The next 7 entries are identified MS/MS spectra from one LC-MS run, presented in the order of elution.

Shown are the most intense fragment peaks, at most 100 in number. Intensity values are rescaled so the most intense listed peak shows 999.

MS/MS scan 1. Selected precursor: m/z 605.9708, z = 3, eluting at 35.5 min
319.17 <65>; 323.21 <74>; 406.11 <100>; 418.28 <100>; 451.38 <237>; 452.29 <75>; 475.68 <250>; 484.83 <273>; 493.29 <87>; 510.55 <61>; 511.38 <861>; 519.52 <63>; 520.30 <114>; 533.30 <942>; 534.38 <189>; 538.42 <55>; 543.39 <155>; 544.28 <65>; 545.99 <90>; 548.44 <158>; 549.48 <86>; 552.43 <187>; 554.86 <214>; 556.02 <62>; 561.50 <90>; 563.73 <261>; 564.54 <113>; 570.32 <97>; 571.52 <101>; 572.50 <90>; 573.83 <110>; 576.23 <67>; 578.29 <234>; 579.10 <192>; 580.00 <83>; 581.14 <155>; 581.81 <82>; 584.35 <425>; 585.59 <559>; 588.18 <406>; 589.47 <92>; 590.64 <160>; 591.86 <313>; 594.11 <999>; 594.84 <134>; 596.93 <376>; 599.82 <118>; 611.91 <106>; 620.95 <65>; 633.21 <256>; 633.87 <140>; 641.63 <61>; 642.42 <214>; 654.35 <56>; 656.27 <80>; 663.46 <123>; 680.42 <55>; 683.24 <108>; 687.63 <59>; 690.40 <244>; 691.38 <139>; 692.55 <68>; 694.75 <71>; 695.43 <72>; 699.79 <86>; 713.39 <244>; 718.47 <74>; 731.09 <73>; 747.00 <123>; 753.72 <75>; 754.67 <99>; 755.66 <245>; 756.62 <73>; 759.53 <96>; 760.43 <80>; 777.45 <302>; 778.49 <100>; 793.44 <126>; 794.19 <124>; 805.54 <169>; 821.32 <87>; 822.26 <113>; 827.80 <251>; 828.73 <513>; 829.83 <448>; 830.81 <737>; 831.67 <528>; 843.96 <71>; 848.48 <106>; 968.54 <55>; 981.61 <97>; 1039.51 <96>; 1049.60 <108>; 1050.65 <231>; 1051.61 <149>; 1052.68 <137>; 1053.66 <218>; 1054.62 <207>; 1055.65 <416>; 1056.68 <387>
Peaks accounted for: 533.30 y5, 511.38 b8-18^2+, 777.45 y7, 484.83 b7^2+, 563.73 b9^2+, 690.40 y6, 713.39 b4, 642.42 b10^2+, 534.38 y5 M+1, 552.43 y11^2+, 691.38 y6 M+1, 520.30 b8^2+, 848.48 y8, 418.28 y4-18, 778.49 y7 M+1, 1039.51 b8, 656.27 b3, 695.43 b4-18, 968.54 b7
Likeliest peptide: (+304.21)-M(+15.99)FGGPGTASR(+0.98)PSSSR 0.90
From protein: Vimentin (VIM, P08670)
Taxon: Homo sapiens
Measured neutral mass: 1814.891 Da

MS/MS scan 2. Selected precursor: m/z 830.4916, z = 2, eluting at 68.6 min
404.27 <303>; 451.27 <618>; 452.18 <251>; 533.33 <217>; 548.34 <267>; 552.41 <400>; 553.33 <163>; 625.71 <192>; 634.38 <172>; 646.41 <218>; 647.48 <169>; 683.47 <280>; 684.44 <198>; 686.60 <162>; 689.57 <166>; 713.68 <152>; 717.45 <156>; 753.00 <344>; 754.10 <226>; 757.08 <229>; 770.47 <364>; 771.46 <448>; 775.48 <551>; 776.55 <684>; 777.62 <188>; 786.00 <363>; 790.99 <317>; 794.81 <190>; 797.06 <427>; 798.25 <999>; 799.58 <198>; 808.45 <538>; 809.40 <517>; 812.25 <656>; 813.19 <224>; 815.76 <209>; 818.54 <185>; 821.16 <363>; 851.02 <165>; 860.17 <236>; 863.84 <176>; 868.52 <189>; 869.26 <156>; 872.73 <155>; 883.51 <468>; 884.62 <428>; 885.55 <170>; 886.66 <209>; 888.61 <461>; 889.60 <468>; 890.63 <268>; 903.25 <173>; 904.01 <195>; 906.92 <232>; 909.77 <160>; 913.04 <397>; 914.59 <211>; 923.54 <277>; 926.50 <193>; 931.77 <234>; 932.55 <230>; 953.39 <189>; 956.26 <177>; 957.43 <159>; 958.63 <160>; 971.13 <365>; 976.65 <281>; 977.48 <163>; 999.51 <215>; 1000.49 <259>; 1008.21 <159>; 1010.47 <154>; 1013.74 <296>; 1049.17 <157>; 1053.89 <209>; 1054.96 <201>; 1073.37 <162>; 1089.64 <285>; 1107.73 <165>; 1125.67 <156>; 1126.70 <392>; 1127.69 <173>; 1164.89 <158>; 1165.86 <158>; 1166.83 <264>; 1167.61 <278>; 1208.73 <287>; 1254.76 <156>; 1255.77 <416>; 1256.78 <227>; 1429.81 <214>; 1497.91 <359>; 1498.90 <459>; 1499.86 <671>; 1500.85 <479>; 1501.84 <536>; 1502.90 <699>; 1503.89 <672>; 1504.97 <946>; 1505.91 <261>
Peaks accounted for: 451.27 y1, 775.48 b4, 883.51 y5, 888.61 b5, 552.41 y2, 770.47 y4, 404.27 b1, 683.47 y3, 452.18 y1 M+1, 646.41 b3, 533.33 b2, 553.33 y2 M+1, 1254.76 y8, 1125.67 y7
Likeliest peptide: (+304.21)-VELELSMTK(+304.21) isolated at M+2 0.90
From protein: Rootletin (CROCC, Q5TZA2)
Taxon: Homo sapiens
Measured neutral mass: 1658.969 Da (M+2 peak)

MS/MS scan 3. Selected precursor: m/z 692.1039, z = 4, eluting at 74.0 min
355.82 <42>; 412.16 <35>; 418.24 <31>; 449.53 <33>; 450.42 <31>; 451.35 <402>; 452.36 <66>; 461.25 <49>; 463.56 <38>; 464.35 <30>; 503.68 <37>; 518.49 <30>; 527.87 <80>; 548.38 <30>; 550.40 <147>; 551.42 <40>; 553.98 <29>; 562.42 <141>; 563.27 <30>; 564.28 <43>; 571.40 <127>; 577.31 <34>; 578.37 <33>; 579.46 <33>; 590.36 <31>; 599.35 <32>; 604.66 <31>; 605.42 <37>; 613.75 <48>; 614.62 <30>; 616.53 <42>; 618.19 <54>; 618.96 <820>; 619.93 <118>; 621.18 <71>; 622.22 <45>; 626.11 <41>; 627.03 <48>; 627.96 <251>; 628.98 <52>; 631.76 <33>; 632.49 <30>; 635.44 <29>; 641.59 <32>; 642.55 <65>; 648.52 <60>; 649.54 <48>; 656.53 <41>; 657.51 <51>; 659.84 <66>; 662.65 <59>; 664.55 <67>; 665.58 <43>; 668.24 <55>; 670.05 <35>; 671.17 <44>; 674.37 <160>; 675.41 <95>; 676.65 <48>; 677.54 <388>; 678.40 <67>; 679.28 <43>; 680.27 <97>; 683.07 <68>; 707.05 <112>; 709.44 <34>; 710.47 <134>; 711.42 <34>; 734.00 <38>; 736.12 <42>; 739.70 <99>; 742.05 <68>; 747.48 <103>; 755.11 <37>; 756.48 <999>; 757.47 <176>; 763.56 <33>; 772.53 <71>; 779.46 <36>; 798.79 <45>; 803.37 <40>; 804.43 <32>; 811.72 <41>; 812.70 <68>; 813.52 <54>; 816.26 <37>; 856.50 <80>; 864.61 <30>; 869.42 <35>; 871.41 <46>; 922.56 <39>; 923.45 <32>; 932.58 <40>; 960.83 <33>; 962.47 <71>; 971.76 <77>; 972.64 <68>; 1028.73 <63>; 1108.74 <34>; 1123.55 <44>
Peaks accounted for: 756.48 y10^2+, 618.96 b9-18^2+, 451.35 y1, 677.54 b10^2+, 627.96 b9^2+, 550.40 y2, 710.47 y3, 571.40 b8^2+, 707.05 y9^2+, 747.48 y10-18^2+, 527.87 b7^2+, 452.36 y1 M+1, 551.42 y2 M+1, 779.46 b5, 711.42 y3 M+1, 418.24 b1, 635.44 b3
Likeliest peptide: (+304.21)-LC(+57.02)GSGFQSIVN(+0.98)GC(+57.02)QEIC(+57.02)VK(+304.21) 0.90
From protein: 3-ketoacyl-CoA thiolase, mitochondrial (ACAA2, P42765)
Taxon: Homo sapiens
Measured neutral mass: 2764.386 Da

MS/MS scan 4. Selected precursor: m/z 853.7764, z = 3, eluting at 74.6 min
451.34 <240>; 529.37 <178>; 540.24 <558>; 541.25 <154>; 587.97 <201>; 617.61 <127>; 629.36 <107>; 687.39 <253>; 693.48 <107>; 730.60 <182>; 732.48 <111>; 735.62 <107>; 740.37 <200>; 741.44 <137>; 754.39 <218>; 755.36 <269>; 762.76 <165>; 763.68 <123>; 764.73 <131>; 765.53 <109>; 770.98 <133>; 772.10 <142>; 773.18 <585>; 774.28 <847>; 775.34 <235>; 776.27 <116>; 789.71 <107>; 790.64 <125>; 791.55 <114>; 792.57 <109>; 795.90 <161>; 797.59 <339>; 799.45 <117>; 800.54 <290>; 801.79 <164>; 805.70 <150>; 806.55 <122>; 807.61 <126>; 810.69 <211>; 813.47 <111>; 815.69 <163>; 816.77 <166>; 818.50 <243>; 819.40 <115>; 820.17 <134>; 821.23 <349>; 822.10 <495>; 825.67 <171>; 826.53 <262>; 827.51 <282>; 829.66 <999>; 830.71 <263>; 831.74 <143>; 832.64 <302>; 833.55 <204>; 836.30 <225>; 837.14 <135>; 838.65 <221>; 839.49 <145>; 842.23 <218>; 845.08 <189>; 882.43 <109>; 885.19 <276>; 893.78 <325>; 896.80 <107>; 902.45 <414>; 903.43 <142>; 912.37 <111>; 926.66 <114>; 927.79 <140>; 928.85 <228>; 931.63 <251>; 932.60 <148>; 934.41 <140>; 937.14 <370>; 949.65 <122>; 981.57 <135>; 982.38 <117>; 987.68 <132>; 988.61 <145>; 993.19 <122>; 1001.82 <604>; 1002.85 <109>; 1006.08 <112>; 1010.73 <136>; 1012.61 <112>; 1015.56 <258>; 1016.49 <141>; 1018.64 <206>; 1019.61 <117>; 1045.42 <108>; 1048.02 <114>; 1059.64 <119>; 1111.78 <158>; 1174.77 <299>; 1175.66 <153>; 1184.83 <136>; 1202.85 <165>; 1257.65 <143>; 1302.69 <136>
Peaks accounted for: 829.66 b13^2+, 774.28 y6, 1001.82 b16-18^2+, 773.18 b12^2+, 540.24 y4, 902.45 y7, 937.14 b15^2+, 893.78 b14^2+, 1174.77 b9, 800.54 b5-18, 1015.56 y8, 687.39 y5, 931.63 b6, 818.50 b5, 775.34 y6 M+1, 1018.64 b7, 529.37 b2-17, 1111.78 b18^2+, 541.25 y4 M+1, 1175.66 b9 M+1, 932.60 b6 M+1, 1257.65 y10, 903.43 y7 M+1, 1016.49 y8 M+1, 1010.73 b16^2+, 1302.69 b10, 1019.61 b7 M+1, 819.40 b5 M+1, 693.48 y11^2+, 629.36 y10^2+
Likeliest peptide: (+304.21)-QLANSLSGVQNQLQSFN(+0.98)SYR 0.90
From protein: Spectrin beta chain, non-erythrocytic 2 (SPTBN2, O15020)
Taxon: Homo sapiens
Measured neutral mass: 2558.307 Da

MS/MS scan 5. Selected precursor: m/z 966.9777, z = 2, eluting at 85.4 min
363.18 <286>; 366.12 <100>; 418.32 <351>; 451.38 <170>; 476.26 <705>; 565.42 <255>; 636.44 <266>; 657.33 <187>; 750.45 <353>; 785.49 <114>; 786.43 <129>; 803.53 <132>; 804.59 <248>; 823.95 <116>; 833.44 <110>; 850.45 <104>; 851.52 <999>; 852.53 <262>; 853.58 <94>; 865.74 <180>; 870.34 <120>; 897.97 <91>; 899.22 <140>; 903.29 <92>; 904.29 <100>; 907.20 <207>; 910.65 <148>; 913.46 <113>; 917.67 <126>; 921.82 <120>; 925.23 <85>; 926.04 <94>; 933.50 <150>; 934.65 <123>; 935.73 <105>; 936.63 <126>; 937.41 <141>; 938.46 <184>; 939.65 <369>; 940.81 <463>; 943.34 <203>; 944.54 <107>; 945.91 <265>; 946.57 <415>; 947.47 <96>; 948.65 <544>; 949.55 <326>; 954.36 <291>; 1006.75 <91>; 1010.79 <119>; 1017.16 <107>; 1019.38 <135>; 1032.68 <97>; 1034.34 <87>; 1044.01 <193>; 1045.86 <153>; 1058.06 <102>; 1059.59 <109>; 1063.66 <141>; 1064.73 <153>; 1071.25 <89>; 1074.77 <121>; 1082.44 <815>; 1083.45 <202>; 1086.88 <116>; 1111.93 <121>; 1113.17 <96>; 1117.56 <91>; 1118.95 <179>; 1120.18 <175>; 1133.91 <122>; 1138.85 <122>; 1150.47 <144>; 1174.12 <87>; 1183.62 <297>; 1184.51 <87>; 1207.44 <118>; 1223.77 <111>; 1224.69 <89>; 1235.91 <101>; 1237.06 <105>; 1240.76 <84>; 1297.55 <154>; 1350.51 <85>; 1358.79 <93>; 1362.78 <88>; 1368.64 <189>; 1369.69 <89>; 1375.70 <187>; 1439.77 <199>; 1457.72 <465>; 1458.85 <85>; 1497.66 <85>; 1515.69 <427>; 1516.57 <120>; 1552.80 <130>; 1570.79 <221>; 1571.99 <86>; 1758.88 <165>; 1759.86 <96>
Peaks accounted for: 851.52 b5, 1082.44 y10, 476.26 y4, 948.65 b6, 1457.72 b11, 1515.69 y14, 750.45 b4, 418.32 b1, 949.55 b6 M+1, 1183.62 y11, 363.18 y3, 636.44 b3, 852.53 b5 M+1, 565.42 b2, 1570.79 b12, 1083.45 y10 M+1, 1439.77 b11-18, 1368.64 y13, 1758.88 b14, 1297.55 y12, 1063.66 b7, 1552.80 b12-18, 1516.57 y14 M+1, 870.34 y8, 833.44 b5-18, 1759.86 b14 M+1, 1358.79 b10, 1369.69 y13 M+1, 1184.51 y11 M+1, 1571.99 b12 M+1, 1497.66 y14-18, 1458.85 b11 M+1
Likeliest peptide: (+304.21)-IFANTPDSGC(+47.98)VLGMR 0.90
From protein: ATP-dependent 6-phosphofructokinase, muscle type (PFKM, P08237)
Taxon: Homo sapiens
Measured neutral mass: 1931.941 Da

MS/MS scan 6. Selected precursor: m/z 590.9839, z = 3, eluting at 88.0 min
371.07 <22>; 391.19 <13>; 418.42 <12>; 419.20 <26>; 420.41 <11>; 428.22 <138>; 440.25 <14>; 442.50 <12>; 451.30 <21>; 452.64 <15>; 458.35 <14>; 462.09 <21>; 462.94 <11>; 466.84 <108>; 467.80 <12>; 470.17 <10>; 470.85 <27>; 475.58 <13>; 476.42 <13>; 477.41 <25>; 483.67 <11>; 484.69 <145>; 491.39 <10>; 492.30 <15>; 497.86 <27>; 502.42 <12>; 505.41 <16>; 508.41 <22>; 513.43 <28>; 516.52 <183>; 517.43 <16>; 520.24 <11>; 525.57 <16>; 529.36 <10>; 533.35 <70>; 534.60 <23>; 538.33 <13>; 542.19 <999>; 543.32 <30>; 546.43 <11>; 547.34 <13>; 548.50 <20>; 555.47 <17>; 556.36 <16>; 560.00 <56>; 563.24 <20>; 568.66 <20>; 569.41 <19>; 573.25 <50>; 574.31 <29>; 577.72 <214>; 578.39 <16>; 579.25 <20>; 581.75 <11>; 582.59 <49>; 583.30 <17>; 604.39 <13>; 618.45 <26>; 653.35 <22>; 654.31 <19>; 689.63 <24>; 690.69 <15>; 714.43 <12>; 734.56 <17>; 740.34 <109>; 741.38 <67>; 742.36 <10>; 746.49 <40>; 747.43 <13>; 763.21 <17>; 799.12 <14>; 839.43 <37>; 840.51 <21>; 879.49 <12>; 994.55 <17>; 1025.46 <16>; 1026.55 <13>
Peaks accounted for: 577.72 y9^2+, 516.52 b6^2+, 740.34 y6, 466.84 b5^2+, 741.38 y6 M+1, 560.00 b7^2+, 746.49 b4, 839.43 y7, 513.43 y8^2+, 618.45 b3, 477.41 a2, 653.35 y5, 840.51 y7 M+1, 747.43 b4 M+1
Likeliest peptide: (+304.21)-TVIQWVSDFSER 0.90
From protein: Cytoplasmic dynein 1 heavy chain 1 (DYNC1H1, Q14204)
Taxon: Homo sapiens
Measured neutral mass: 1769.930 Da

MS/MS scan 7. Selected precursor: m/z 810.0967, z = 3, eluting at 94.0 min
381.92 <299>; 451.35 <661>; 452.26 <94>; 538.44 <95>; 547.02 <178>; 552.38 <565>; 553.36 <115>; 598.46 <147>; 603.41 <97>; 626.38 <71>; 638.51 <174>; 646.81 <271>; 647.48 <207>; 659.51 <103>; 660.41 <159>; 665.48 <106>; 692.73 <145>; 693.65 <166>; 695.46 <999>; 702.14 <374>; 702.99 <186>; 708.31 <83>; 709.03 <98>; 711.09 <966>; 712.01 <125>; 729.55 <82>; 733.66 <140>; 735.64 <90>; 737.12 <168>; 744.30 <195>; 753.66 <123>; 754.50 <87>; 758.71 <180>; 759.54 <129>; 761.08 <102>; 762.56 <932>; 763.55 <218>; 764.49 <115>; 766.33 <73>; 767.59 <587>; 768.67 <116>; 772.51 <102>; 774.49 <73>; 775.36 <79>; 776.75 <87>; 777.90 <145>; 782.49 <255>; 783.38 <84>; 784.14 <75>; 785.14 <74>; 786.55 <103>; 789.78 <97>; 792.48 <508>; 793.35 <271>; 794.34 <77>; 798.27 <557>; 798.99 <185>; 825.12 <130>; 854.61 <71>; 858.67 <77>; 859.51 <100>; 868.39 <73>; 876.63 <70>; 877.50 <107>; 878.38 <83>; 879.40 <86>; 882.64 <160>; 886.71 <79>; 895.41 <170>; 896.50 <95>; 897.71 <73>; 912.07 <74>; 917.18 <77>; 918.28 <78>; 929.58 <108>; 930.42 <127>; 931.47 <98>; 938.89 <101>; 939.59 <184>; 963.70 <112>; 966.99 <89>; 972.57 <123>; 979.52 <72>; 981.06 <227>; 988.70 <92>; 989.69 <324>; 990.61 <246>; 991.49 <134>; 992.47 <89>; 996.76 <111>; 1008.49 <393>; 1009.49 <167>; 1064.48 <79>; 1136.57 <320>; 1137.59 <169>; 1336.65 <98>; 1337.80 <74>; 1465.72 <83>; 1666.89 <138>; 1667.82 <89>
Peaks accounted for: 711.09 y10^2+, 762.56 y4, 451.35 y1, 767.59 y11^2+, 552.38 y2, 1008.49 b9, 702.14 y10-18^2+, 989.69 b18^2+, 1136.57 b10, 381.92 y4^2+, 646.81 y9^2+, 763.55 y4 M+1, 547.02 y7^2+, 895.41 b8, 1137.59 b10 M+1, 1009.49 b9 M+1, 882.64 b16^2+, 733.66 b13^2+, 1666.89 b15, 825.12 b15-18^2+, 553.36 y2 M+1, 963.70 y6, 996.76 y15^2+, 665.48 y3, 938.89 b17^2+, 859.51 y13^2+ or y5-17, 1336.65 b12, 603.41 y8^2+ or b11-18^2+, 896.50 b8 M+1, 452.26 y1 M+1, 1667.82 b15 M+1, 1465.72 b13, 858.67 y5-18, 1337.80 b12 M+1, 876.63 y5
Likeliest peptide: TTSFC(+57.02)NALIQSLESNPLTK(+304.21) 0.99
From protein: Retinal-specific phospholipid-transporting ATPase ABCA4 (ABCA4, P78363)
Taxon: Homo sapiens
Measured neutral mass: 2427.268 Da

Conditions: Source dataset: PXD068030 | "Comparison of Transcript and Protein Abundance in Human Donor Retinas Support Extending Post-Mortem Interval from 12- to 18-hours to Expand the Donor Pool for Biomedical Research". Organism: Homo sapiens. The study tested whether extending the post-mortem interval from 12 to 18 hours changes transcript and protein abundance in human donor retinas. Paired eyes from 7 donors were used: the right eye retina was preserved at 12 hours and the left eye at 18 hours. Proteins were measured by TMTpro 16-plex quantitative proteomics, with all samples in one multiplex split into high-pH fractions. Sample conditions: material: retina (macular punch inferior to fovea); mixed in multiplex: post-mortem interval 12 h and 18 h, 7 donors; fraction: high pH fraction 29% acetonitrile. Enzyme: trypsin. Spectra from Orbitrap Eclipse, fragmentation method CID. Fragment tolerance: 0.5 m/z.